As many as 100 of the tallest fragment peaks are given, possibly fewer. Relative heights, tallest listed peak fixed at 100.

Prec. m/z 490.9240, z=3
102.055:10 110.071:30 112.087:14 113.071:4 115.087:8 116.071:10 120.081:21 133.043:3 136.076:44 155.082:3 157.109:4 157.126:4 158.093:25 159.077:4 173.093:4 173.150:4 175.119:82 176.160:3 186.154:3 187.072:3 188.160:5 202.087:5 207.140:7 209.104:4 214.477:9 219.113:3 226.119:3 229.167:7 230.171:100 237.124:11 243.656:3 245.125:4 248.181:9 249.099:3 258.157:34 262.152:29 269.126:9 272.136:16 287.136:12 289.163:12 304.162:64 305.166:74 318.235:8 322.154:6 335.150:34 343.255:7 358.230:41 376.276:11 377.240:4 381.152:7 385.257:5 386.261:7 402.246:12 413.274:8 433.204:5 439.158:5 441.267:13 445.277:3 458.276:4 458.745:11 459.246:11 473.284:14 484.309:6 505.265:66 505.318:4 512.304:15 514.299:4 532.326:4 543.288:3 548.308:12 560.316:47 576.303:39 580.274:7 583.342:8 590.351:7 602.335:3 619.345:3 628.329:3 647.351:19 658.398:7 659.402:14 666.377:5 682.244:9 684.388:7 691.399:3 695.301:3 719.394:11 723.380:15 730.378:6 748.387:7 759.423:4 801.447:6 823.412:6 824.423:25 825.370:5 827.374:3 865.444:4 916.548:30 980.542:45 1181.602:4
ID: [TMT6plex]-GAM[Oxidation]AATYSALNR (almost certain, 99%)
Error: +0.1 ppm | Explained intensity: 45% | Bond coverage: 10 of 11 | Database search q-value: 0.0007 | Source protein: Ribosomal protein S6 kinase alpha-3 (RPS6KA3, P51812) | Observed mass: 1469.750 Da | Stretches of unproven order: G1-A2
Peaks accounted for:
175.119  y1
289.163  y2
402.246  y3
473.284  y4
560.316  y5
723.380  y6
824.423  y7
358.230  b2
505.265  b3
576.303  b4
748.387  b6
157.109  y1-H2O
158.093  y1-NH3
272.136  y2-NH3
543.288  y5-NH3
441.267  b3-CH4SO
512.304  b4-CH4SO
583.342  b5-CH4SO
684.388  b6-CH4SO
730.378  b6-H2O
548.308  a4
112.087  Imm-R-NH3
136.076  Imm-Y
230.171  whole tag

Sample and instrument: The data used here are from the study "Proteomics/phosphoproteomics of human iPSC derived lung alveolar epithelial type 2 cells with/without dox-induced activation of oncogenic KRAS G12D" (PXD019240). Origin (species): Homo sapiens. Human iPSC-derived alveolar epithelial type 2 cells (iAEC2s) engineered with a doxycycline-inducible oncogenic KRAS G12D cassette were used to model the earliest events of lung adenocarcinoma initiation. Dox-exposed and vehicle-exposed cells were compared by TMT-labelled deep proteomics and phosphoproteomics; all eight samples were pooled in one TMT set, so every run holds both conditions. Experimental condition: strain: iPSC line with NKX2-1 GFP and SFTPC tdTomato reporters; material: iPSC-derived alveolar epithelial type 2 cells; genotype: doxycycline-inducible KRAS G12D in AAVS1; extract: whole proteome; tmt mix: doxycycline vs vehicle. Enzymatic digestion was performed using trypsin. MS used: Q Exactive HF-X. Note that fragments of known charge are reported as if singly charged.